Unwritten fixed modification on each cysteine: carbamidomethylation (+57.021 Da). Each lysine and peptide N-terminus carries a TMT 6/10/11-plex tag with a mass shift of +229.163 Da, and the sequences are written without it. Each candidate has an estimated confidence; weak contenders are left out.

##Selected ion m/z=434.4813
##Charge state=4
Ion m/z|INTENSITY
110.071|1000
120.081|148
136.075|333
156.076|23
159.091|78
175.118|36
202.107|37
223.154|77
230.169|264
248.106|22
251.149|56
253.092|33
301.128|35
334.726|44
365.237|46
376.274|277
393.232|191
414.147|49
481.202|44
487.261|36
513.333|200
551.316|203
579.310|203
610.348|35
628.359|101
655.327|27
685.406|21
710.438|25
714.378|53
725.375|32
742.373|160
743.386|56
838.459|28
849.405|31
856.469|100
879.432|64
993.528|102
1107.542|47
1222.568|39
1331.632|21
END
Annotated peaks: 110.071 [H immonium]; 136.075 [Y immonium]; 159.091 [W immonium]; 223.154 [internal-HL-CO]; 230.169 [tag ion]; 251.149 [internal-HL]; 253.092 [internal-DH]; 301.128 [internal-YH]; 365.237 [a_1]; 376.274 [y_1]; 393.232 [b_1]; 481.202 [internal-HLDD]; 513.333 [y_2]; 551.316 [a_2]; 579.310 [b_2]; 610.348 [y_3-H2O]; 628.359 [y_3]; 714.378 [a_3]; 725.375 [y_4-H2O]; 742.373 [b_3]; 743.386 [y_4]; 838.459 [y_5-H2O]; 856.469 [y_5]; 879.432 [b_4]; 993.528 [y_6]; 1107.542 [b_6]; 1222.568 [b_7]
What it could be: {"YWYHLDDHK": 0.99}
Modifications: only the fixed ones; Chemical formula: C77[13C]8H117N17[15N]2O20; Monoisotopic mass: 1733.8931 Da; Precursor error: +1.7 ppm; Bonds covered: 8 of 8; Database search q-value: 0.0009; Protein match: Glucosidase II subunit alpha (NEMVEDRAFT_v1g238696, A7RJ81); Position in protein: 716-724; Measured neutral mass: 1733.896 Da; Order not fixed by the main ion series: none

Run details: Sample species: Nematostella vectensis. Recorded for this sample: material: decellularized mesoglea (extracellular matrix). Peptides were generated by digestion with trypsin. Note that the instrument was Q Exactive.